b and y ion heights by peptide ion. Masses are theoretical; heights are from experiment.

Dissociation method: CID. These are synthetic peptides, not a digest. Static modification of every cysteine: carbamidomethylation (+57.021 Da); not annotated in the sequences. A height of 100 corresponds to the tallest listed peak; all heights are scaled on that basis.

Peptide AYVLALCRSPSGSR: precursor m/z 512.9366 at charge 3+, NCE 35
(235.108,21) = b2
(252.132,4) = y5++
(334.176,20) = b3
(373.699,6) = y7++
(406.204,3) = y4
(447.260,13) = b4
(453.714,15) = y8++
(474.260,13) = b8++
(503.257,27) = y5
(518.297,3) = b5
(545.775,52) = y10++
(590.289,9) = y6
(602.317,75) = y11++
(631.381,9) = b6
(651.851,100) = y12++
(733.383,1) = y13++
(791.412,2) = b7
(1034.545,2) = b9

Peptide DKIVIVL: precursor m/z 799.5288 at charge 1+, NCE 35
(244.129,1) = b2
(357.213,4) = b3
(456.282,21) = b4
(569.366,49) = b5
(668.434,100) = b6
(684.502,2) = y6

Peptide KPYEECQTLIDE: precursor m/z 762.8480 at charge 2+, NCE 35
(226.155,2) = b2
(263.087,19) = y2
(376.171,14) = y3
(389.218,5) = b3
(404.171,1) = b6++
(489.255,7) = y4
(518.261,8) = b4
(575.266,25) = b9++
(590.303,8) = y5
(631.808,61) = b10++
(647.304,14) = b5
(689.321,100) = b11++
(718.362,11) = y6
(807.334,7) = b6
(878.392,6) = y7
(935.393,14) = b7
(1007.435,3) = y8
(1036.440,16) = b8
(1136.478,11) = y9
(1149.525,52) = b9
(1262.609,57) = b10
(1299.541,3) = y10
(1377.635,3) = b11
(1396.594,2) = y11

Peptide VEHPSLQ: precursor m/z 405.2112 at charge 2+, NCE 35
(147.076,42) = y1
(229.118,7) = b2
(232.119,4) = b4++
(260.160,7) = y2
(291.156,2) = y5++
(332.177,7) = b6++
(347.193,9) = y3
(355.677,2) = y6++
(366.177,42) = b3
(444.245,44) = y4
(463.230,2) = b4
(550.262,18) = b5
(581.304,15) = y5
(663.346,100) = b6
(710.347,4) = y6

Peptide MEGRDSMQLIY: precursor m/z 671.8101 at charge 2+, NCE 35
(261.090,5) = b2
(295.165,6) = y2
(408.249,1) = y3
(468.189,3) = b8++
(474.213,2) = b4
(524.731,77) = b9++
(536.308,2) = y4
(541.769,12) = y9++
(581.273,100) = b10++
(589.240,2) = b5
(606.290,2) = y10++
(676.272,1) = b6
(807.312,4) = b7
(935.371,8) = b8
(1048.455,21) = b9
(1082.530,6) = y9
(1161.539,4) = b10

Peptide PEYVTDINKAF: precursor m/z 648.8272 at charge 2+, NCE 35
(227.103,17) = b2
(237.123,6) = y2
(296.676,1) = y5++
(365.218,6) = y3
(390.166,27) = b3
(454.248,4) = y8++
(479.261,14) = y4
(489.234,23) = b4
(530.769,14) = b9++
(535.779,4) = y9++
(566.288,100) = b10++
(590.282,72) = b5
(592.345,29) = y5
(600.301,4) = y10++
(705.309,27) = b6
(707.372,17) = y6
(808.420,53) = y7
(818.393,17) = b7
(907.488,24) = y8
(932.436,17) = b8
(1060.531,27) = b9
(1070.552,42) = y9
(1131.568,14) = b10
(1199.594,3) = y10

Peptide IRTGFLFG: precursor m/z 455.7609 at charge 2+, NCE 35
(223.108,31) = y2
(270.192,5) = b2
(336.192,3) = y3
(344.711,2) = b6++
(418.245,100) = b7++
(428.262,2) = b4
(575.330,7) = b5
(641.329,6) = y6
(688.414,55) = b6